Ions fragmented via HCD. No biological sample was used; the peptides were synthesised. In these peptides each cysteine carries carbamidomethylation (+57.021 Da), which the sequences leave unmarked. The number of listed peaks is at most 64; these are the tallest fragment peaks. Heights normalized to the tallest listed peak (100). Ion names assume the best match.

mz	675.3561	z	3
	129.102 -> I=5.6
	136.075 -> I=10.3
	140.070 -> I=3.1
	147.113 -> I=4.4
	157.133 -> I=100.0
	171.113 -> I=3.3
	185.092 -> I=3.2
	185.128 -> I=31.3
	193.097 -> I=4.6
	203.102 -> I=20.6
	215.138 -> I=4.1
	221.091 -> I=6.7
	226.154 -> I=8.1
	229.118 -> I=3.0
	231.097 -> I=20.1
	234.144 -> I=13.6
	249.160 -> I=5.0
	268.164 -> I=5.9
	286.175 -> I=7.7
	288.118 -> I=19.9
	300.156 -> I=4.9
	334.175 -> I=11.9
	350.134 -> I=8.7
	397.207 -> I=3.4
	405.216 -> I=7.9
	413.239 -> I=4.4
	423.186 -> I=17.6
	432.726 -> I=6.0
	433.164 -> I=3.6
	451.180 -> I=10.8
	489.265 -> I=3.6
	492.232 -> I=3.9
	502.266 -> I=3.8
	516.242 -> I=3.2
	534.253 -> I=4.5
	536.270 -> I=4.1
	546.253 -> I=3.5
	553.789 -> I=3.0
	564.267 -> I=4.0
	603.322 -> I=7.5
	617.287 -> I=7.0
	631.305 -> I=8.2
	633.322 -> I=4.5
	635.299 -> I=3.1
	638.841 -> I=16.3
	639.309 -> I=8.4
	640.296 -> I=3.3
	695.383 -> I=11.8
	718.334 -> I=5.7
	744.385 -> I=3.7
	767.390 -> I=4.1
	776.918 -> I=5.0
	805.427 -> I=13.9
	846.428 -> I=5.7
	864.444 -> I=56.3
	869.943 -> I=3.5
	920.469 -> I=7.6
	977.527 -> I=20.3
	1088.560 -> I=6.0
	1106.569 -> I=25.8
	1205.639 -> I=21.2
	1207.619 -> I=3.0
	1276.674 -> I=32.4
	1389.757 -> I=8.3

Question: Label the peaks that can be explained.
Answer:
129.10,y1-H2O
136.08,Y immonium
147.11,y1
157.13,a2
171.11,int. AV
185.13,b2
193.10,int. GY-CO
203.10,int. TE-CO
215.14,int. IT
221.09,int. GY
226.15,int. PK
229.12,int. VE
231.10,int. TE
234.14,y2
268.16,b3-H2O
286.18,b3
288.12,int. TEG
300.16,int. AVE
334.18,int. GYI
350.13,int. EGY
397.21,b4-H2O
413.24,int. IAVE
432.73,y7++
451.18,int. TEGY
489.27,y8++
492.23,y4
502.27,int. PKFE
534.25,int. KFEE
553.79,y9++
603.32,y10++
617.29,b6-H2O
631.31,int. PKFEE
635.30,b6
638.84,y11++
695.38,y12++
718.33,int. PKFEES
767.39,y6
776.92,y13++
805.43,y14++
846.43,y7-H2O
864.44,y7
869.94,y15++
920.47,y16++
977.53,y8
1088.56,y9-H2O
1106.57,y9
1205.64,y10
1276.67,y11
1389.76,y12

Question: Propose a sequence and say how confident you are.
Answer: AITEGYIAVELPKFEESK, very high, 99%

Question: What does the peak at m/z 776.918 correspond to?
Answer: m/z 776.918: y13++, the last 13 residues (YIAVELPKFEESK), charge 2+.

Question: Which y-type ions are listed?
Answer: y1, y2, y4, y6, y7, y8, y9, y10, y11, y12, y13, y14, y15 and y16.

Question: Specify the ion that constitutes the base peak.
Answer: m/z 157.133 is labelled a2, which refers to the first 2 residues (AI), charge 1+, minus CO.

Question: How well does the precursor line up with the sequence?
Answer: The mass error is -2.4 ppm, as the calculated m/z is 675.3577.